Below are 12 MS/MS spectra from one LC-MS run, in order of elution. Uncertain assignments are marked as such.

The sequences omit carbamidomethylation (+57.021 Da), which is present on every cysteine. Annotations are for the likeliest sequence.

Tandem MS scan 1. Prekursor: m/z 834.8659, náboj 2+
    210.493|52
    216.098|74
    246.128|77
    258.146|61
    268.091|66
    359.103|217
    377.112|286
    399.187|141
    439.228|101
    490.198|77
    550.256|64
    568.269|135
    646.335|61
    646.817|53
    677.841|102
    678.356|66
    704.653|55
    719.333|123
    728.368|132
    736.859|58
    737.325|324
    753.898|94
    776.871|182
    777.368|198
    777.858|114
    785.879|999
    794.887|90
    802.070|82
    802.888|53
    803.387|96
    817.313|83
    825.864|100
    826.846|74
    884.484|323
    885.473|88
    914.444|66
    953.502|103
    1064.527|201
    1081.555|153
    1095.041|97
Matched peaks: 439.228 y3 +CQK[Label:2H(4)], 568.269 y4 +E, 884.484 y7 +PSK[Label:2H(4)], 646.817 y10²⁺ +IQS[Phospho], 377.112 b3 +DTC, 490.198 b4 +I, 550.256 y4-H2O, 953.502 y8-H3PO4, 1081.555 y9-H3PO4, 677.841 y11-H3PO4²⁺, 728.368 y12-H3PO4²⁺, 359.103 b3-H2O, 785.879 p-H3PO4²⁺, 825.864 p-H2O²⁺
Best candidate: DTCIQS[Phospho]PSK[Label:2H(4)]ECQK[Label:2H(4)] (prob. 99%)
Intensity explained: 52%
Precursor neutral mass: 1667.717 Da

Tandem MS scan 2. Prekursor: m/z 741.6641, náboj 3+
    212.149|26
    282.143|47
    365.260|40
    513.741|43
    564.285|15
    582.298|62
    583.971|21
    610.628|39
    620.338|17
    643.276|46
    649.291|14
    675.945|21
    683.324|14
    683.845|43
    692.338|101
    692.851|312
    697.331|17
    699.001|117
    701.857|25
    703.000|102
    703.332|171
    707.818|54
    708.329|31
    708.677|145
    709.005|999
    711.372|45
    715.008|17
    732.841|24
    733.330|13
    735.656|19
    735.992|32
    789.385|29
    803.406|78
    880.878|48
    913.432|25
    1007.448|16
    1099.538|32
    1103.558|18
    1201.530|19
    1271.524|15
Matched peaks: 365.260 y3 +ALR[Label:13C(6)], 711.372 y7, 913.432 y9 +SD, 1099.538 y11 +SV, 789.385 y16²⁺, 513.741 b10-H3PO4²⁺, 707.818 b14-H3PO4²⁺, 880.878 b18-H3PO4²⁺, 709.005 p-H3PO4³⁺, 735.656 p-H2O³⁺, 735.992 p-NH3³⁺
Best candidate: NSS[Phospho]R[Label:13C(6)]DSGR[Label:13C(6)]GDSVSDSGSDALR[Label:13C(6)] (prob. 45%) or NS[Phospho]SR[Label:13C(6)]DSGR[Label:13C(6)]GDSVSDSGSDALR[Label:13C(6)] (prob. 40%)
Same sequence; the site is what is uncertain.
Precursor neutral mass: 2221.970 Da

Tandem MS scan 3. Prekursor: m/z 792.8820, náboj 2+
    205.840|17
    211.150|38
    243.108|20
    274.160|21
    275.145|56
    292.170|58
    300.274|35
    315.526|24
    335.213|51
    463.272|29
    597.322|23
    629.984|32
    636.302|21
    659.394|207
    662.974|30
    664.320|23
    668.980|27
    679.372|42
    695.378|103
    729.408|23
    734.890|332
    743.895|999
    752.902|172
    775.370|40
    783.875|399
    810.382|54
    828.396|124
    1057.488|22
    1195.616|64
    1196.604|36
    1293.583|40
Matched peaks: 335.213 y3 +GPR[Label:13C(6)], 463.272 y4 +Q, 659.394 y6 +PV, 1293.583 y12, 292.170 b2 +ER[Label:13C(6)], 1195.616 y12-H3PO4, 679.372 y13-H3PO4²⁺, 274.160 b2-H2O, 275.145 b2-NH3, 828.396 b8-H3PO4, 743.895 p-H3PO4²⁺, 783.875 p-H2O²⁺
Best candidate: ER[Label:13C(6)]PSGPES[Phospho]PVQGPR[Label:13C(6)] (prob. 80%) or ER[Label:13C(6)]PS[Phospho]GPESPVQGPR[Label:13C(6)] (prob. 10%)
Same sequence; the site is what is uncertain.
Precursor neutral mass: 1583.749 Da

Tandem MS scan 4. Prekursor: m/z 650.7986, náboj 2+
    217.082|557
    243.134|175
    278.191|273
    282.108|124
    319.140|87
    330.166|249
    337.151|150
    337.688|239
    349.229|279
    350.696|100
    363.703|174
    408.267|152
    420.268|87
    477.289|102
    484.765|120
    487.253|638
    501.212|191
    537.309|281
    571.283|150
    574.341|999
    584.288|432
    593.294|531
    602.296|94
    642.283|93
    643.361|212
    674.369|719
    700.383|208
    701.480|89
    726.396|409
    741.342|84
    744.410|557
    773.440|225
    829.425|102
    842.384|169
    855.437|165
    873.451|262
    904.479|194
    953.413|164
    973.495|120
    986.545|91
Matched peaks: 278.191 y2 +PR[Label:13C(6)], 349.229 y3 +A, 420.268 y4 +A, 477.289 y5 +G, 574.341 y6 +P, 741.342 y7 +S[Phospho], 842.384 y8 +T, 217.082 b2 +TD, 330.166 b3 +L, 643.361 y7-H3PO4, 744.410 y8-H3PO4, 873.451 y9-H3PO4, 953.413 y9-H2O, 986.545 y10-H3PO4, 642.283 p-NH3²⁺, 243.134 internal LE
Best candidate: TDLETS[Phospho]PGAAPR[Label:13C(6)] (prob. 99%)
Intensity explained: 43%
Precursor neutral mass: 1299.583 Da

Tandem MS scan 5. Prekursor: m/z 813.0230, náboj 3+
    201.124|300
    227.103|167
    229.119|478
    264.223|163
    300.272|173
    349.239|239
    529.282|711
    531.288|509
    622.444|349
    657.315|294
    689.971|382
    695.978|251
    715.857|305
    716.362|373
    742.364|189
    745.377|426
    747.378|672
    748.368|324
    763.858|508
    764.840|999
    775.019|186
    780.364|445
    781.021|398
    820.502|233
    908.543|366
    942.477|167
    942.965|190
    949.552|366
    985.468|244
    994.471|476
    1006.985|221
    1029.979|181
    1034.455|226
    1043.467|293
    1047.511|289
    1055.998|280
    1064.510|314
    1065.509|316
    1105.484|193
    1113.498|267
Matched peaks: 264.223 y2 +IK[Label:2H(4)], 622.444 y5 +PEK[Label:2H(4)], 1047.511 y8 +EES[Phospho], 229.119 b2 +ID, 820.502 y7-H3PO4, 949.552 y8-H3PO4, 1055.998 y17-H3PO4²⁺, 1113.498 y18-H3PO4²⁺, 201.124 a2, 780.364 p-H3PO4³⁺
Best candidate: IDENS[Phospho]DK[Label:2H(4)]EM[Oxidation]EVEES[Phospho]PEK[Label:2H(4)]IK[Label:2H(4)] (prob. 90%)
Intensity explained: 24%
Precursor neutral mass: 2436.047 Da

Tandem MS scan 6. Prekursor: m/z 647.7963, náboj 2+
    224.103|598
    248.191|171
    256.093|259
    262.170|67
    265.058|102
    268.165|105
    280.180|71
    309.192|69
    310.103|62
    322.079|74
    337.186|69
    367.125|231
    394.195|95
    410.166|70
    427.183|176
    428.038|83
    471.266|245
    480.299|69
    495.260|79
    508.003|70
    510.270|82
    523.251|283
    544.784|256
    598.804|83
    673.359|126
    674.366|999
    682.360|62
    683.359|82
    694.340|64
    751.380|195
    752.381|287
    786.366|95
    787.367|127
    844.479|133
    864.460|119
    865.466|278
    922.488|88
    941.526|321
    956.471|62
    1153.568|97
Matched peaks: 248.191 y2 +PK[Label:2H(4)], 674.366 y6, 844.479 y8 +GL, 941.526 y9 +P, 471.266 y9²⁺, 256.093 b3-H3PO4, 410.166 b5-H3PO4, 523.251 b6-H3PO4, 598.804 p-H3PO4²⁺, 268.165 internal PGL, 427.183 internal PAEE
Best candidate: AS[Phospho]DPGLPAEEPK[Label:2H(4)] (prob. 90%)
Intensity explained: 43%
Precursor neutral mass: 1293.578 Da

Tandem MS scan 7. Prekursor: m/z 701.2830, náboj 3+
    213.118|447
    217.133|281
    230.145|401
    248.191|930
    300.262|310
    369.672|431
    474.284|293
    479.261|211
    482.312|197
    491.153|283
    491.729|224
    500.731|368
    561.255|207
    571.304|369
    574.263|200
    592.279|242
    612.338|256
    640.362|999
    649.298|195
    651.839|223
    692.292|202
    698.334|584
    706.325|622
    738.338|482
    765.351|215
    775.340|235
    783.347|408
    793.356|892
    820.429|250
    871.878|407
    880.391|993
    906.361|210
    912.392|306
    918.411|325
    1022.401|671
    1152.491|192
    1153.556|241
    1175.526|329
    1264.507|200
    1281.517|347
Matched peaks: 248.191 y2 +PK[Label:2H(4)], 474.284 y4 +PE, 738.338 y6 +PS[Phospho], 369.672 y6²⁺, 491.729 y8²⁺ +PF, 592.279 b5, 649.298 b6 +G, 706.325 b7 +G, 793.356 b8 +S, 640.362 y6-H3PO4, 574.263 b5-H2O, 775.340 b8-H2O, 1022.401 b10-H3PO4, 491.153 internal PS[Phospho]PE
Best candidate: R[Label:13C(6)]ENGEGGSCS[Phospho]PFPS[Phospho]PEPK[Label:2H(4)] (prob. 85%)
Intensity explained: 44%
Precursor neutral mass: 2100.827 Da

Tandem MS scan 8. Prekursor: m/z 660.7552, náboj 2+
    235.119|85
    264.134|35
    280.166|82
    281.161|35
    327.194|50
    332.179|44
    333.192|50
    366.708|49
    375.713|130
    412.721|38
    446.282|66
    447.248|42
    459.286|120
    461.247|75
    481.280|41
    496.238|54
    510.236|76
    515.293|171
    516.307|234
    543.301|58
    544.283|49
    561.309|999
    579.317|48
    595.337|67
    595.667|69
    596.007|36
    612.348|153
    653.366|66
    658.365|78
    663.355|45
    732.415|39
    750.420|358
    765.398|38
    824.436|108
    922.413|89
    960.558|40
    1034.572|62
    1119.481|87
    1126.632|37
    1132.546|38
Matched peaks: none made
Best candidate: MSEESYFES[Phospho]K[Label:2H(4)] (prob. 25%) or MSEES[Phospho]YFESK[Label:2H(4)] (prob. 20%)
Same sequence; the site is what is uncertain.
Precursor neutral mass: 1319.496 Da

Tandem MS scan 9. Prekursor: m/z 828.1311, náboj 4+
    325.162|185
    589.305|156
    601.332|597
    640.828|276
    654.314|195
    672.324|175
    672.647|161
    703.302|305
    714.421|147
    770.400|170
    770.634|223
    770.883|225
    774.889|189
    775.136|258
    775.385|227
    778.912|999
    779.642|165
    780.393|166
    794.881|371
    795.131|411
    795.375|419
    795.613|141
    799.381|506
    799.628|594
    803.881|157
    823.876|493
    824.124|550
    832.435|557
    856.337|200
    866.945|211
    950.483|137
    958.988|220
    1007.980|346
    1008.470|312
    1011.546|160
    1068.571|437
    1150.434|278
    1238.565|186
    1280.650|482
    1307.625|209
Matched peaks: 601.332 y5, 714.421 y6 +L, 1011.546 y9 +PAE, 1068.571 y10 +G, 1280.650 y12 +PD, 640.828 y12²⁺, 832.435 y16²⁺, 1007.980 y19²⁺ +PSS[Phospho], 672.324 y19³⁺, 780.393 y22³⁺ +PVK, 703.302 b6, 866.945 y17-H3PO4²⁺, 958.988 y19-H3PO4²⁺, 325.162 b3-NH3, 1150.434 b10-NH3, 823.876 p-NH3⁴⁺, 824.124 p-NH3⁴⁺ isotope
Best candidate: QGRPS[Phospho]PTS[Phospho]PVKPSS[Phospho]PASKPDGPAELPLTDR (prob. 65%) or QGRPSPT[Phospho]S[Phospho]PVKPSS[Phospho]PASKPDGPAELPLTDR (prob. 10%) or QGRPS[Phospho]PT[Phospho]SPVKPSS[Phospho]PASKPDGPAELPLTDR (prob. 10%)
Same sequence; the site is what is uncertain.
Precursor neutral mass: 3308.495 Da

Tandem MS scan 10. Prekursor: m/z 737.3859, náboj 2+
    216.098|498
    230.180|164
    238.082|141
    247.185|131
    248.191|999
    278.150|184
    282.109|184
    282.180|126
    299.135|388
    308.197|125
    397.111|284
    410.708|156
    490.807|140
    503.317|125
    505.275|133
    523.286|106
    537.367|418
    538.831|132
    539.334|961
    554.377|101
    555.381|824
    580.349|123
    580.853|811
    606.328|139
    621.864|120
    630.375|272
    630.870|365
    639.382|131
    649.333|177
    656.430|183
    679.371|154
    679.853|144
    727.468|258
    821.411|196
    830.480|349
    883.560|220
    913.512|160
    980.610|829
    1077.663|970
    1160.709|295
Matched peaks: 248.191 y2 +PK[Label:2H(4)], 555.381 y5 +PPI, 656.430 y6 +T, 727.468 y7 +A, 883.560 y9 +GV, 980.610 y10 +P, 490.807 y10²⁺, 1077.663 y11 +P, 539.334 y11²⁺, 216.098 b2 +SQ, 397.111 b3 +T[Phospho], 230.180 y2-H2O, 1160.709 y12-H3PO4, 580.853 y12-H3PO4²⁺, 299.135 b3-H3PO4, 649.333 b7-H3PO4, 821.411 b9-H3PO4, 308.197 internal PPI, 523.286 internal PPGVAT
Best candidate: SQT[Phospho]PPGVATPPIPK[Label:2H(4)] (prob. 99%)
Intensity explained: 69%
Precursor neutral mass: 1472.757 Da

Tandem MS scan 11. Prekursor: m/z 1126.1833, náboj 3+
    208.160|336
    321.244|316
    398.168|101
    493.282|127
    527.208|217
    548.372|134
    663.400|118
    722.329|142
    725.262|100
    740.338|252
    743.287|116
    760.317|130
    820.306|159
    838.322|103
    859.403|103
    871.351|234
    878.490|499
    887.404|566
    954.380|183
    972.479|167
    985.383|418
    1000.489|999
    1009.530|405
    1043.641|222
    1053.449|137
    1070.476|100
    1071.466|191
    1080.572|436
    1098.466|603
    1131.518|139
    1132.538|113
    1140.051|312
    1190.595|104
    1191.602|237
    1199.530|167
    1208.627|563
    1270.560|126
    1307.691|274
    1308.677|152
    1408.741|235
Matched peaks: 208.160 y2 +GK[Label:2H(4)], 321.244 y3 +L, 548.372 y5 +NI, 663.400 y6 +D, 878.490 y8 +SQ, 1009.530 y9 +M, 1080.572 y10 +A, 1208.627 y11 +Q, 1307.691 y12 +V, 1408.741 y13 +T, 1140.051 y22²⁺, 838.322 b7, 985.383 b8 +F, 1098.466 b9 +I, 1191.602 y11-NH3, 740.338 b7-H3PO4, 820.306 b7-H2O, 887.404 b8-H3PO4, 1000.489 b9-H3PO4, 1070.476 a9, 398.168 internal PDGGA, 527.208 internal PDGGAE
Best candidate: AFS[Phospho]HDSIFIPDGGAESEQTVQAMSQDNILGK[Label:2H(4)] (prob. 75%) or AFSHDS[Phospho]IFIPDGGAESEQTVQAMSQDNILGK[Label:2H(4)] (prob. 10%)
Same sequence; the site is what is uncertain.
Precursor neutral mass: 3375.528 Da

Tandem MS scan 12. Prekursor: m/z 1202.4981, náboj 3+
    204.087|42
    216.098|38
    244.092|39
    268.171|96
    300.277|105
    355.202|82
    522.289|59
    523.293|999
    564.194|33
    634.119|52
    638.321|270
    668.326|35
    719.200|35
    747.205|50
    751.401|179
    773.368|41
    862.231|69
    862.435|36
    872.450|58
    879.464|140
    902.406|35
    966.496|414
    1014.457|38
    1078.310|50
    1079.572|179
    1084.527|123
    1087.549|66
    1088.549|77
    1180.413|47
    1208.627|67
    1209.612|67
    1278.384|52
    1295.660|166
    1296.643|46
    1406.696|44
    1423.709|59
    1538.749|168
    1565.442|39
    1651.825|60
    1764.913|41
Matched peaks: 268.171 y2 +SR[Label:13C(6)], 355.202 y3 +S, 523.293 y5 +PA, 638.321 y6 +D, 751.401 y7 +L, 879.464 y8 +Q, 966.496 y9 +S, 1079.572 y10 +L, 1208.627 y11 +E, 1295.660 y12 +S, 1423.709 y13 +Q, 1538.749 y14 +D, 1651.825 y15 +L, 1764.913 y16 +L, 634.119 b5, 747.205 b6 +L, 862.231 b7 +D, 1078.310 b9 +TD, 1278.384 b11 +AE, 1565.442 b14 +GDD, 862.435 y8-NH3, 1406.696 y13-NH3, 1180.413 b11-H3PO4, 216.098 internal QS, 244.092 internal DQ
Best candidate: S[Phospho]PS[Phospho]SDLDTDAEGDDFELLDQSELSQLDPASSR[Label:13C(6)] (prob. 45%) or S[Phospho]PSS[Phospho]DLDTDAEGDDFELLDQSELSQLDPASSR[Label:13C(6)] (prob. 35%) or SPS[Phospho]S[Phospho]DLDTDAEGDDFELLDQSELSQLDPASSR[Label:13C(6)] (prob. 15%)
Same sequence; the site is what is uncertain.
Precursor neutral mass: 3604.472 Da

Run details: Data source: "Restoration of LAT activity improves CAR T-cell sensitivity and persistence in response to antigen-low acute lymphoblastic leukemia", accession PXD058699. The sample was sourced from Homo sapiens. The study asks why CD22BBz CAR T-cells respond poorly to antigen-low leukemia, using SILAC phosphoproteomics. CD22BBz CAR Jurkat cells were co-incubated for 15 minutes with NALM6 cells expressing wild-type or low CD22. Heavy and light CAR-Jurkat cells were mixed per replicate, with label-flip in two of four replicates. The enzyme used for digestion was trypsin. Instrument: Q Exactive HF-X, HCD.